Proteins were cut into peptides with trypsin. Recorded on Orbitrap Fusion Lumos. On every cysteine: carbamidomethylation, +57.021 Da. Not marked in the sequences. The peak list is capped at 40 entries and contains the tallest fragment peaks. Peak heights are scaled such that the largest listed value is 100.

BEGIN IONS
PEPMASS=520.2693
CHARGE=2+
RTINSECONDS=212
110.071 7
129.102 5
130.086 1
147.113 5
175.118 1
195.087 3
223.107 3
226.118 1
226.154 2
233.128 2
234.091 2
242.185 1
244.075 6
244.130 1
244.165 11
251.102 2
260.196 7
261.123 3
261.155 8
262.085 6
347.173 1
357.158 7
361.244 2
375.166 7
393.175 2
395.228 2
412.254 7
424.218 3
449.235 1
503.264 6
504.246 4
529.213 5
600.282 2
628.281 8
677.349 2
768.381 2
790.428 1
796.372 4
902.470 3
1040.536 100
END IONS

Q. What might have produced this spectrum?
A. HGGNYVPAPK 0.99

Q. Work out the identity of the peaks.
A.
147.113: y1
244.165: y2
412.254: y4
902.470: y9
195.087: b2
529.213: b5
628.281: b6
796.372: b8
129.102: y1-H2O
130.086: y1-NH3
226.154: y2-H2O
395.228: y4-NH3
768.381: a8
110.071: imm(H)

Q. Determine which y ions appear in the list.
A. y1, y2, y4 and y9.

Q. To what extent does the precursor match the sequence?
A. Error in ppm: -0.6 (calculated m/z 520.2696).